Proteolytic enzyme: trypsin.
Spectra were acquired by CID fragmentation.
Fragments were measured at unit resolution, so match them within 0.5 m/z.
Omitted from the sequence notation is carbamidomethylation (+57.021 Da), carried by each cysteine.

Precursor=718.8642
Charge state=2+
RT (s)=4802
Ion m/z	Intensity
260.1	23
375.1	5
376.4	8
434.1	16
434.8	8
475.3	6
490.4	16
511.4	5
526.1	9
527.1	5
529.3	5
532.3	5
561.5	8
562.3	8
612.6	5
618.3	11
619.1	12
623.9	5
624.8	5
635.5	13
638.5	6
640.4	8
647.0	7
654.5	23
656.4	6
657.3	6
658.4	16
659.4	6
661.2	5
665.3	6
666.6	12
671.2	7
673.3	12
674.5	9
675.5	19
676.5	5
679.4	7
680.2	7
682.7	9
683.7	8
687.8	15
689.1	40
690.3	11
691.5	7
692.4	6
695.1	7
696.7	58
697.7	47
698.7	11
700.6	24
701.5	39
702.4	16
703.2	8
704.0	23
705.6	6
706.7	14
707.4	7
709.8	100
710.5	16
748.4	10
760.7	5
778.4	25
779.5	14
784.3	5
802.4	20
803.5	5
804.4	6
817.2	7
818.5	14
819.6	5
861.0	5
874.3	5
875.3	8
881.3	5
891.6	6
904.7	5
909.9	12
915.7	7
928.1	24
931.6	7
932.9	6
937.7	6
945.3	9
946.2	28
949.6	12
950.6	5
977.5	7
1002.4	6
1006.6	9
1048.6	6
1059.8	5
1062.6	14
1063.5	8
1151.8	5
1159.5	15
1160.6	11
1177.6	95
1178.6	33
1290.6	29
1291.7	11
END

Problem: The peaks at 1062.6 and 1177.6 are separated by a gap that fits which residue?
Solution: The interval measures 115.0 and matches aspartate (D), residue mass 115.0.

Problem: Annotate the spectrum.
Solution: 260.1 is y2 +LK | 635.5 is y5 +FLD | 748.4 is y6 +L | 654.5 is y10^2 | 689.1 is b5 | 802.4 is b6 +L | 949.6 is b7 +F | 1062.6 is b8 +L | 1177.6 is b9 +D | 1290.6 is b10 +L | 618.3 is y5-NH3 | 671.2 is b5-H2O | 784.3 is b6-H2O | 1159.5 is b9-H2O | 709.8 is parent-H2O^2 | 690.3 is b5+i | 803.5 is b6+i | 950.6 is b7+i | 1063.5 is b8+i | 1160.6 is b9-H2O+i | 1178.6 is b9+i | 1291.7 is b10+i

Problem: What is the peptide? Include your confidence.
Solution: ERNCELFLDLK, confident

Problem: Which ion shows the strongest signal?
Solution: Peak m/z 709.8 -> parent-H2O^2: the whole peptide after loss of water.